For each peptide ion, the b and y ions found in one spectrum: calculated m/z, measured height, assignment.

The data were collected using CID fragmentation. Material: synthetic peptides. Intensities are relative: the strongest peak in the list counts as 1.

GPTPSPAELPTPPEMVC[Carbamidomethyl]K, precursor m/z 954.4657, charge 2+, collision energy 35
307.143 / 0.036 [y2]
353.182 / 0.036 [b4]
406.212 / 0.036 [y3]
440.214 / 0.048 [b5]
529.754 / 0.048 [y9^2]
537.267 / 0.060 [b6]
608.304 / 0.024 [b7]
666.295 / 0.036 [y5]
734.862 / 0.265 [y13^2]
737.346 / 0.120 [b8]
763.348 / 0.060 [y6]
778.378 / 0.036 [y14^2]
826.905 / 0.723 [y15^2]
850.430 / 0.289 [b9]
860.400 / 0.819 [y7]
877.429 / 0.157 [y16^2]
925.955 / 0.048 [y17^2]
961.448 / 0.024 [y8]
1048.531 / 0.337 [b11]
1058.501 / 1.000 [y9]
1145.584 / 0.012 [b12]
1171.585 / 0.566 [y10]
1300.628 / 0.084 [y11]
1371.679 / 0.096 [b14]
1468.717 / 0.277 [y13]
1502.720 / 0.024 [b15]
1555.750 / 0.036 [y14]
1601.788 / 0.072 [b16]
1652.802 / 0.060 [y15]
1761.819 / 0.024 [b17]

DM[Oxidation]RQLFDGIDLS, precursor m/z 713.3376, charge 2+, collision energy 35
219.134 / 0.011 [y2]
334.161 / 0.055 [y3]
419.171 / 0.011 [b3]
490.219 / 0.011 [b8^2]
504.266 / 0.033 [y5]
547.229 / 0.187 [b4]
582.306 / 0.011 [y10^2]
604.274 / 0.923 [b10^2]
619.293 / 0.121 [y6]
655.824 / 0.022 [y11^2]
660.313 / 1.000 [b5]
766.362 / 0.121 [y7]
807.382 / 0.264 [b6]
879.446 / 0.022 [y8]
922.409 / 0.154 [b7]
979.430 / 0.044 [b8]
1007.504 / 0.011 [y9]
1092.514 / 0.439 [b9]
1163.605 / 0.022 [y10]
1207.541 / 0.176 [b10]

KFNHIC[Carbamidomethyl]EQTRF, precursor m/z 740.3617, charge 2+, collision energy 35
276.171 / 0.020 [b2]
322.187 / 0.040 [y2]
390.214 / 0.030 [b3]
423.235 / 0.060 [y3]
527.273 / 0.140 [b4]
529.248 / 0.030 [b8^2]
545.759 / 0.170 [y8^2]
551.294 / 0.200 [y4]
579.772 / 0.020 [b9^2]
602.780 / 0.230 [y9^2]
640.357 / 0.300 [b5]
657.822 / 0.450 [b10^2]
676.314 / 0.600 [y10^2]
680.336 / 0.150 [y5]
800.387 / 0.050 [b6]
840.367 / 1.000 [y6]
929.430 / 0.120 [b7]
953.451 / 0.630 [y7]
1057.488 / 0.060 [b8]
1090.510 / 0.390 [y8]
1158.536 / 0.030 [b9]
1204.553 / 0.190 [y9]
1351.621 / 0.070 [y10]

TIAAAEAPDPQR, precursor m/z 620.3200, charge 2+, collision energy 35
215.139 / 0.080 [b2]
286.176 / 0.100 [b3]
357.213 / 0.110 [b4]
400.230 / 0.410 [y3]
428.250 / 0.130 [b5]
442.217 / 0.020 [y8^2]
477.736 / 0.020 [y9^2]
513.254 / 0.270 [y10^2]
515.257 / 0.110 [y4]
557.293 / 0.260 [b6]
569.796 / 0.010 [y11^2]
612.310 / 1.000 [y5]
628.330 / 0.190 [b7]
683.347 / 0.680 [y6]
725.383 / 0.030 [b8]
812.390 / 0.610 [y7]
840.410 / 0.160 [b9]
883.427 / 0.350 [y8]
954.464 / 0.180 [y9]
1025.501 / 0.370 [y10]
1065.521 / 0.070 [b11]